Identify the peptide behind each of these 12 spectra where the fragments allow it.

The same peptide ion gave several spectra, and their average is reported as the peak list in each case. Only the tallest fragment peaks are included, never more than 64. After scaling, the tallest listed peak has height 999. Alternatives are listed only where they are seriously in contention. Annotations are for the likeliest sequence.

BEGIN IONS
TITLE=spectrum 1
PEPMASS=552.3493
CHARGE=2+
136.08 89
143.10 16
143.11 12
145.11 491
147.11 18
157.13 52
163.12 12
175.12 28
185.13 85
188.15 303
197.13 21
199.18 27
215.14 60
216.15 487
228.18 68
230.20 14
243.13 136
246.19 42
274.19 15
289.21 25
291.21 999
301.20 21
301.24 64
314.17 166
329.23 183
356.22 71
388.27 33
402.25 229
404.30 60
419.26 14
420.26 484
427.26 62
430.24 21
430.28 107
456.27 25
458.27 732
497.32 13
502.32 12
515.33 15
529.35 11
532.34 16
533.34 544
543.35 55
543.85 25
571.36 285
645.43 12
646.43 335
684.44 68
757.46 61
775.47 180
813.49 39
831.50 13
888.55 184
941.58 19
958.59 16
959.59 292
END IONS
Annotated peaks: y1+ +K[iTRAQ4plex] at 291.21 | y2+ +E at 420.26 | y3+ +L at 533.34 | y4+ +L at 646.43 | y5+ +E at 775.47 | y6+ +I at 888.55 | b1+ +[iTRAQ4plex]-A at 216.15 | b2+ +I at 329.23 | b3+ +E at 458.27 | b4+ +L at 571.36 | b5+ +L at 684.44 | b6+ +E at 813.49 | y1-NH3+ at 274.19 | y2-H2O+ at 402.25 | y3-H2O+ at 515.33 | y5-H2O+ at 757.46 | a1+ at 188.15 | a2+ at 301.24 | a3+ at 430.28 | internal IE-CO at 215.14 | internal IE at 243.13 | internal IEL at 356.22 | tag ion at 145.11
Potential peptides: {"[iTRAQ4plex]-AIELLEK[iTRAQ4plex]": "99%"}
PTMs: an iTRAQ 4-plex tag on the N-terminus and an iTRAQ 4-plex tag on K7

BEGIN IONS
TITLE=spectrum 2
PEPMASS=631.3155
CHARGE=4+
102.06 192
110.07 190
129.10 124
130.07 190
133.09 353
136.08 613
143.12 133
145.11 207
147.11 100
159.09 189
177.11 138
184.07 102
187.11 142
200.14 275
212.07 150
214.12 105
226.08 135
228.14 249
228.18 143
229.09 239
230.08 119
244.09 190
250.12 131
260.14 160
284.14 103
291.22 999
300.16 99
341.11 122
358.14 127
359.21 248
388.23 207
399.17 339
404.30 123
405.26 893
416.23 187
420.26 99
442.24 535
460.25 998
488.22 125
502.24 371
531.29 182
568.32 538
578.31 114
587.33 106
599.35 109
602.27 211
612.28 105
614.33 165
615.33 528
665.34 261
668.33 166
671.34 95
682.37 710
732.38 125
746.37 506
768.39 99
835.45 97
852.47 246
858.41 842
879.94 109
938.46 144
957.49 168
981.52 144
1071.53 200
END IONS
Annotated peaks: y1+ +K[iTRAQ4plex] at 291.22 | y2+ +N at 405.26 | y3+ +Y at 568.32 | y4+ +N at 682.37 | y6+ +GI at 852.47 | y7+ +E at 981.52 | b1+ +[iTRAQ4plex]-D at 260.14 | b2+ +V at 359.21 | b3+ +T at 460.25 | b6+ +PWD at 858.41 | b7+ +V at 957.49 | b8+ +N at 1071.53 | y2-NH3+ at 388.23 | y4-NH3+ at 665.34 | y6-NH3+ at 835.45 | b3-H2O+ at 442.24 | internal NI-CO at 200.14 | internal VN at 214.12 | internal NE-H2O at 226.08 | internal NI at 228.14 | internal NN at 229.09 | internal NE at 244.09 | internal PW at 284.14 | internal EGI at 300.16 | internal NNE at 358.14 | internal PWD at 399.17 | internal PWDVN at 612.28 | immonium E at 102.06 | immonium Y at 136.08 | immonium W at 159.09 | tag ion at 145.11
Potential peptides: {"[iTRAQ4plex]-DVTPWDVNINNEEGINYNK[iTRAQ4plex]": "99%"}
PTMs: an iTRAQ 4-plex tag on the N-terminus and an iTRAQ 4-plex tag on K19

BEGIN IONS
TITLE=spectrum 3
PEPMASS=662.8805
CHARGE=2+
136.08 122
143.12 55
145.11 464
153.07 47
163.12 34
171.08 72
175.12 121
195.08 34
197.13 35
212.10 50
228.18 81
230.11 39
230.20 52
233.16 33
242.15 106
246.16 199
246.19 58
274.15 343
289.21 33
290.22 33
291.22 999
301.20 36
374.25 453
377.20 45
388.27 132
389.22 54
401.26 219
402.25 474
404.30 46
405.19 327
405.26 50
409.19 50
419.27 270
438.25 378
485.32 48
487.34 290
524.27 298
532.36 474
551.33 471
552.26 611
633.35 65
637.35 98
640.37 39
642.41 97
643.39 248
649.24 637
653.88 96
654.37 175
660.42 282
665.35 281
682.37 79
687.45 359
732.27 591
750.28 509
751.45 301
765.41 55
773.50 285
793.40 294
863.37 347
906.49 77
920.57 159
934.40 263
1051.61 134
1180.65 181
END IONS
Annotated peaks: y1+ +K[iTRAQ4plex] at 291.22 | y2+ +Q at 419.27 | y3+ +I at 532.36 | y4+ +Q at 660.42 | y5+ +L at 773.50 | y6+ +F at 920.57 | y7+ +M at 1051.61 | b1+ +[iTRAQ4plex]-E at 274.15 | b2+ +M at 405.19 | b3+ +F at 552.26 | b4+ +L at 665.35 | b5+ +Q at 793.40 | b6+ +I at 906.49 | y2-H2O+ at 401.26 | y2-NH3+ at 402.25 | y4-H2O+ at 642.41 | y4-NH3+ at 643.39 | a1+ at 246.16 | a2+ at 377.20 | a3+ at 524.27 | a4+ at 637.35 | a5+ at 765.41 | parent-H2O++ at 653.88 | parent-NH3++ at 654.37 | internal LQ at 242.15 | internal FLQ at 389.22 | tag ion at 145.11
Potential peptides: {"[iTRAQ4plex]-EMFLQIQK[iTRAQ4plex]": "99%"}
PTMs: an iTRAQ 4-plex tag on the N-terminus and an iTRAQ 4-plex tag on K8

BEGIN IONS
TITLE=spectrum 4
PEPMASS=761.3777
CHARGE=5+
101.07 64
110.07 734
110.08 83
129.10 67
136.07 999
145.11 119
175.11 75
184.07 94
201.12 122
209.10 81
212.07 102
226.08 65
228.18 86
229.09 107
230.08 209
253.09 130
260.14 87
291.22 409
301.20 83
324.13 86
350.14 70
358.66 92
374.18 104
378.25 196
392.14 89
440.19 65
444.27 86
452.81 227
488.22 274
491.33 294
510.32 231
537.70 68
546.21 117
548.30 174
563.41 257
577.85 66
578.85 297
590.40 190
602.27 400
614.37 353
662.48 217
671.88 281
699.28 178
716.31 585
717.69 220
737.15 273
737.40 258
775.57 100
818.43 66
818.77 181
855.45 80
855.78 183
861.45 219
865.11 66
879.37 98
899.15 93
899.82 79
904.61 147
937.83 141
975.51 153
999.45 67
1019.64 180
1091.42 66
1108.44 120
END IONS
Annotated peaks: y1+ +K[iTRAQ4plex] at 291.22 | y2+ +K[iTRAQ4plex] at 563.41 | y3+ +V at 662.48 | y4+ +I at 775.57 | y5+ +E at 904.61 | y5++ at 452.81 | y6+ +D at 1019.64 | y6++ at 510.32 | y7++ +H at 578.85 | y8++ +A at 614.37 | y9++ +D at 671.88 | y18+++ at 818.77 | y19+++ +Q at 861.45 | y20+++ +I at 899.15 | y22+++ +ND at 975.51 | b1+ +[iTRAQ4plex]-D at 260.14 | b2+ +N at 374.18 | b3+ +N at 488.22 | b4+ +N at 602.27 | b5+ +N at 716.31 | b6+ +Y at 879.37 | b8+ +ND at 1108.44 | b5-NH3+ at 699.28 | b8-NH3+ at 1091.42 | internal AH at 209.10 | internal NN at 229.09 | internal ND at 230.08 | internal HD at 253.09 | internal DAH at 324.13 | immonium Q at 101.07 | immonium H at 110.07 | immonium Y at 136.07 | tag ion at 145.11
Potential peptides: {"[iTRAQ4plex]-DNNNNYNDIQNENRDLEQIDAHDEIVK[iTRAQ4plex]K[iTRAQ4plex]": "99%"}
PTMs: an iTRAQ 4-plex tag on the N-terminus, an iTRAQ 4-plex tag on K27 and an iTRAQ 4-plex tag on K28

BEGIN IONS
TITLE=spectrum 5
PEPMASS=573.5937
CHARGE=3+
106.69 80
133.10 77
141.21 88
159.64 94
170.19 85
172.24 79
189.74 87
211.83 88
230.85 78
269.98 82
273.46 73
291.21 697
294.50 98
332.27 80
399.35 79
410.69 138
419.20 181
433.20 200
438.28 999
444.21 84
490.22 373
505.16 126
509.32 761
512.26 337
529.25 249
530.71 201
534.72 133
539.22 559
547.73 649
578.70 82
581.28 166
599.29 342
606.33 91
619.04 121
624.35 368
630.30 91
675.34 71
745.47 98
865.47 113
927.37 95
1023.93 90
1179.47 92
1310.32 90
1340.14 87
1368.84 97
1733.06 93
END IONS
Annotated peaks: y1+ +K[iTRAQ4plex] at 291.21 | y2+ +F at 438.28 | y3+ +A at 509.32 | y4+ +D at 624.35 | b3+ +[iTRAQ4plex]-FGY at 512.26 | b4+ +S at 599.29 | y4-H2O+ at 606.33 | b4-H2O+ at 581.28
Potential peptides: {"[iTRAQ4plex]-FGYSTS[Phospho]NNDAFK[iTRAQ4plex]": "70%", "[iTRAQ4plex]-FGYST[Phospho]SNNDAFK[iTRAQ4plex]": "20%"}
These differ only in where the modification sits.

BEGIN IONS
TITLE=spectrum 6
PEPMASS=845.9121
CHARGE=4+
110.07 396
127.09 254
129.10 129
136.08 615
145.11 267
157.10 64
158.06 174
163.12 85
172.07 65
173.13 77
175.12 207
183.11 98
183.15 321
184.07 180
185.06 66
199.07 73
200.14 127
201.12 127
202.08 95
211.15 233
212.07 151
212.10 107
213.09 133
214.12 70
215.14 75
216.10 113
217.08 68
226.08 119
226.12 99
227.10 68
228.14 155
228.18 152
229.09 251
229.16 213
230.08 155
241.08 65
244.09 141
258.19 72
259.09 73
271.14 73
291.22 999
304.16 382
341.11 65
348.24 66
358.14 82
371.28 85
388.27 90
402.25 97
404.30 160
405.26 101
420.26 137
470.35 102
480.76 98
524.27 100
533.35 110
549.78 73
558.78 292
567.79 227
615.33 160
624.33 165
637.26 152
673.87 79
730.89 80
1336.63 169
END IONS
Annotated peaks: y1+ +R at 175.12 | y2+ +E at 304.16 | y5+ +SMD at 637.26 | y11+ at 1336.63 | b6++ at 480.76 | b7++ +S at 524.27 | b8++ +S at 567.79 | b9++ +L at 624.33 | b10++ +V at 673.87 | b11++ +N at 730.89 | b8-H2O++ at 558.78 | b9-H2O++ at 615.33 | internal NNE at 358.14 | tag ion at 145.11
Potential peptides: {"[iTRAQ4plex]-EK[iTRAQ4plex]EGNNSSLVNNENNIPILFNDSMDER": "90%"}
PTMs: an iTRAQ 4-plex tag on the N-terminus and an iTRAQ 4-plex tag on K2

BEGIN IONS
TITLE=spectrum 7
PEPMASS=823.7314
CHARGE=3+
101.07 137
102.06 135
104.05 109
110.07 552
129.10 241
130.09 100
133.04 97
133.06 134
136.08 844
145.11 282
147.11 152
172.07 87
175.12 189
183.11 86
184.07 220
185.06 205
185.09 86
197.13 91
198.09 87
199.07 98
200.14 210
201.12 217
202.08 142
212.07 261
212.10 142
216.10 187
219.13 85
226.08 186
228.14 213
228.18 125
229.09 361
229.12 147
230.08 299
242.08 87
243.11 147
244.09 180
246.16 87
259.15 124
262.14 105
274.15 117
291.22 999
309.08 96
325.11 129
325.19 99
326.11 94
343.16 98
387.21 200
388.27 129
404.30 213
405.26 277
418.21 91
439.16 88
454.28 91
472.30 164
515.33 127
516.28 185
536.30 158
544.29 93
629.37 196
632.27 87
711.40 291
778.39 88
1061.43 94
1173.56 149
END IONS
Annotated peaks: y1+ +R at 175.12 | y4+ +LVQ at 515.33 | y10+ at 1173.56 | b1+ +[iTRAQ4plex]-E at 274.15 | b3+ +IE at 516.28 | b4+ +L at 629.37 | a1+ at 246.16 | immonium Q at 101.07 | immonium E at 102.06 | immonium H at 110.07 | immonium C(cam) at 133.04 | tag ion at 145.11
Potential peptides: {"[iTRAQ4plex]-EIELLC[Carbamidomethyl]QEHGQENDDLVQR": "90%"}
PTMs: an iTRAQ 4-plex tag on the N-terminus and carbamidomethylation on C6

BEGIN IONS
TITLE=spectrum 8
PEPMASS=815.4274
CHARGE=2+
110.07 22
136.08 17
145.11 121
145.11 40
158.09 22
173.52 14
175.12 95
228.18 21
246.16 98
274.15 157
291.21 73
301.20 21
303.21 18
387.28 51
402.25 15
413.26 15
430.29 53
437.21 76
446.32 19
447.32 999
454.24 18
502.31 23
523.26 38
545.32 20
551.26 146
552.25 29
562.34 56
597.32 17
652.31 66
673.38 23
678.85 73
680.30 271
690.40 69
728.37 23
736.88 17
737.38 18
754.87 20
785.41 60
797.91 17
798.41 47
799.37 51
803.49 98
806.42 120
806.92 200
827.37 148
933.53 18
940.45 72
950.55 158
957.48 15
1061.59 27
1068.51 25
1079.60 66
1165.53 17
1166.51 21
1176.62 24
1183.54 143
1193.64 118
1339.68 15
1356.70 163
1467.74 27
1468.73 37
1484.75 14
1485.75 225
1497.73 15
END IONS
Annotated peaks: y1+ +R at 175.12 | y2+ +K[iTRAQ4plex] at 447.32 | y3+ +D at 562.34 | y4+ +Q at 690.40 | y5+ +L at 803.49 | y5++ at 402.25 | y6+ +F at 950.55 | y7+ +E at 1079.60 | y8+ +N at 1193.64 | y8++ at 597.32 | y9+ +Y at 1356.70 | y9++ at 678.85 | b1+ +[iTRAQ4plex]-E at 274.15 | b2+ +Y at 437.21 | b3+ +N at 551.26 | b4+ +E at 680.30 | b5+ +F at 827.37 | b6+ +L at 940.45 | b7+ +Q at 1068.51 | b8+ +D at 1183.54 | b9++ +K[iTRAQ4plex] at 728.37 | y1-NH3+ at 158.09 | y2-NH3+ at 430.29 | y3-NH3+ at 545.32 | y4-NH3+ at 673.38 | y6-NH3+ at 933.53 | y7-H2O+ at 1061.59 | y8-NH3+ at 1176.62 | y9-NH3+ at 1339.68 | b8-H2O+ at 1165.53 | b8-NH3+ at 1166.51 | a1+ at 246.16 | a3+ at 523.26 | a4+ at 652.31 | a5+ at 799.37 | parent-H2O++ at 806.42 | parent-NH3++ at 806.92 | immonium Y at 136.08 | tag ion at 145.11
Potential peptides: {"[iTRAQ4plex]-EYNEFLQDK[iTRAQ4plex]R": "99%"}
PTMs: an iTRAQ 4-plex tag on the N-terminus and an iTRAQ 4-plex tag on K9

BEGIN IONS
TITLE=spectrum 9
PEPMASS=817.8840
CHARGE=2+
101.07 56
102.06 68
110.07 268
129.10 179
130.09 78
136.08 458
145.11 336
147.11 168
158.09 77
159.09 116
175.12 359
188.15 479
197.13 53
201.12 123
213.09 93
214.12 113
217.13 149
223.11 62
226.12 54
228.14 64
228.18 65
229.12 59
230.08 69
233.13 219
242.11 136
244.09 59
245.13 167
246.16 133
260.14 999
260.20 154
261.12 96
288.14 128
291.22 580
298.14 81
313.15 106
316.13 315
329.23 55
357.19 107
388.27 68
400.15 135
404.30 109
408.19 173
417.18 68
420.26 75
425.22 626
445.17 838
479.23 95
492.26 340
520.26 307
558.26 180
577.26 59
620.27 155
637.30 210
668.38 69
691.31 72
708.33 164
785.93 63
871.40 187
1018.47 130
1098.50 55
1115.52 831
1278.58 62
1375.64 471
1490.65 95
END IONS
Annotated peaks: y1+ +R at 175.12 | y3+ +SY at 425.22 | y5+ +PD at 637.30 | y6+ +A at 708.33 | y7+ +Y at 871.40 | y8+ +F at 1018.47 | y9+ +P at 1115.52 | y9++ at 558.26 | y10+ +Y at 1278.58 | y11+ +P at 1375.64 | b1+ +[iTRAQ4plex]-D at 260.14 | b2+ +P at 357.19 | b3+ +Y at 520.26 | y1-NH3+ at 158.09 | y3-NH3+ at 408.19 | y5-NH3+ at 620.27 | y6-NH3+ at 691.31 | y9-NH3+ at 1098.50 | a3+ at 492.26 | internal PD at 213.09 | internal PF-CO at 217.13 | internal PY-CO at 233.13 | internal PF at 245.13 | internal PY at 261.12 | internal PFYA at 479.23 | immonium Y at 136.08 | tag ion at 145.11
Potential peptides: {"[iTRAQ4plex]-DPYPFYAPDSYR": "99%"}
PTMs: an iTRAQ 4-plex tag on the N-terminus

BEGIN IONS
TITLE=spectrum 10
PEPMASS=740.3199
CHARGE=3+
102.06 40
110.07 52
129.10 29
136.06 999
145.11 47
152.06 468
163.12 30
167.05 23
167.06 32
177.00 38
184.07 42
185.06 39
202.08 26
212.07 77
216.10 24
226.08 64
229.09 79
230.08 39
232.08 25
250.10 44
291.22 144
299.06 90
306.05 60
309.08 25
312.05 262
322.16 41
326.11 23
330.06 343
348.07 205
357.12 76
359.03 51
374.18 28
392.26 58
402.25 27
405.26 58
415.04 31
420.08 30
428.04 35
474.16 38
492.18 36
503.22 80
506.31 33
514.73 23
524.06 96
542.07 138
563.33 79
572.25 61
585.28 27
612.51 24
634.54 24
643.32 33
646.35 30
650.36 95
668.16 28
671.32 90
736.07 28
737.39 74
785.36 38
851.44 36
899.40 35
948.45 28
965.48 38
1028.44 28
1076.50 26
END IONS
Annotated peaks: y1+ +K[iTRAQ4plex] at 291.22 | y2+ +T at 392.26 | y3+ +N at 506.31 | y4+ +G at 563.33 | y5+ +S at 650.36 | y6+ +S at 737.39 | y7+ +N at 851.44 | y8+ +N at 965.48 | b3+ +[iTRAQ4plex]-END at 503.22 | y8-NH3+ at 948.45 | y9-NH3+ at 1076.50 | b4-H3PO4+ at 572.25 | b5-H3PO4+ at 671.32 | b6-H3PO4+ at 785.36 | b7-H3PO4+ at 899.40 | b8-H3PO4+ at 1028.44 | immonium E at 102.06 | tag ion at 145.11
Potential peptides: {"[iTRAQ4plex]-ENDS[Phospho]VNNEQNNSSGNTK[iTRAQ4plex]": "99%"}
PTMs: an iTRAQ 4-plex tag on the N-terminus, phosphorylation on S4 and an iTRAQ 4-plex tag on K17

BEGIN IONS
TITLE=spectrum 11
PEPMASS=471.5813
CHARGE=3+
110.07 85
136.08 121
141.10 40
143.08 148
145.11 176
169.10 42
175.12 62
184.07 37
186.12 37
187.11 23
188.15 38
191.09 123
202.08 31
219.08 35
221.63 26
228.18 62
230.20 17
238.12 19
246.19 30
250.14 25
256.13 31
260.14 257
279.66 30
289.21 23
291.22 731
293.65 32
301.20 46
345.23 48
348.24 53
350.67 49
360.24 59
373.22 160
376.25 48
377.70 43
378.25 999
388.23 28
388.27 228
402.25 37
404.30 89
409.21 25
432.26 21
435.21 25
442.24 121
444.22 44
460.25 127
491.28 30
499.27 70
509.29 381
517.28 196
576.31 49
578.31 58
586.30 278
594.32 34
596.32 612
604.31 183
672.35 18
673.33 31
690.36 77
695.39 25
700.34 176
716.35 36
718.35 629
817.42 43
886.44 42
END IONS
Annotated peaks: y1+ +K[iTRAQ4plex] at 291.22 | y2+ +S at 378.25 | y3+ +M at 509.29 | y4+ +S at 596.32 | y5+ +V at 695.39 | b1+ +[iTRAQ4plex]-D at 260.14 | b2+ +L at 373.22 | b3+ +S at 460.25 | b4+ +G at 517.28 | b5+ +S at 604.31 | b6+ +N at 718.35 | b7+ +V at 817.42 | y2-H2O+ at 360.24 | y3-H2O+ at 491.28 | y4-H2O+ at 578.31 | b3-H2O+ at 442.24 | b4-H2O+ at 499.27 | b5-H2O+ at 586.30 | b6-H2O+ at 700.34 | b8-H2O+ at 886.44 | a2+ at 345.23 | a3+ at 432.26 | a5+ at 576.31 | a6+ at 690.36 | internal VS-H2O at 169.10 | internal SN-H2O at 184.07 | internal VS at 187.11 | internal SM-CO at 191.09 | internal SN at 202.08 | internal SM at 219.08 | tag ion at 145.11
Potential peptides: {"[iTRAQ4plex]-DLSGSNVSMSK[iTRAQ4plex]": "99%"}
PTMs: an iTRAQ 4-plex tag on the N-terminus and an iTRAQ 4-plex tag on K11

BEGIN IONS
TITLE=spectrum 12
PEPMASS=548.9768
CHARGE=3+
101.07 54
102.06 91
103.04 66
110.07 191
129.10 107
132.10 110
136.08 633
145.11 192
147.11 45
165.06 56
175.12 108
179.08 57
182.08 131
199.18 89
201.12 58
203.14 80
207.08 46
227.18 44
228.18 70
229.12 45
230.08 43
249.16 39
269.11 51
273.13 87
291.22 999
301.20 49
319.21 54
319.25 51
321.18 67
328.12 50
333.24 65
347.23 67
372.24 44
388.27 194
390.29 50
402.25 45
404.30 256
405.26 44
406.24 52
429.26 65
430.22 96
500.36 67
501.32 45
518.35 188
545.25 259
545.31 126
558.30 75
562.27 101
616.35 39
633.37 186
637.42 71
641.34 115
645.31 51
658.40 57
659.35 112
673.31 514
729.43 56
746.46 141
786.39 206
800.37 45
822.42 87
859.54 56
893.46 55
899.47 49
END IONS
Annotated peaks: y1+ +K[iTRAQ4plex] at 291.22 | y2+ +L at 404.30 | y3+ +N at 518.35 | y4+ +D at 633.37 | y5+ +L at 746.46 | y6+ +L at 859.54 | b3+ +[iTRAQ4plex]-GNN at 430.22 | b4+ +D at 545.25 | b5+ +Q at 673.31 | b6+ +I at 786.39 | b7+ +L at 899.47 | y3-NH3+ at 501.32 | y4-NH3+ at 616.35 | y5-NH3+ at 729.43 | a5+ at 645.31 | internal IL-CO at 199.18 | internal LD-CO at 201.12 | internal IL at 227.18 | internal LD at 229.12 | internal ND at 230.08 | immonium Q at 101.07 | tag ion at 145.11
Potential peptides: {"[iTRAQ4plex]-GNNDQILLDNLK[iTRAQ4plex]": "99%"}
PTMs: an iTRAQ 4-plex tag on the N-terminus and an iTRAQ 4-plex tag on K12

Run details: Source organism: Plasmodium falciparum. The data were collected using HCD fragmentation.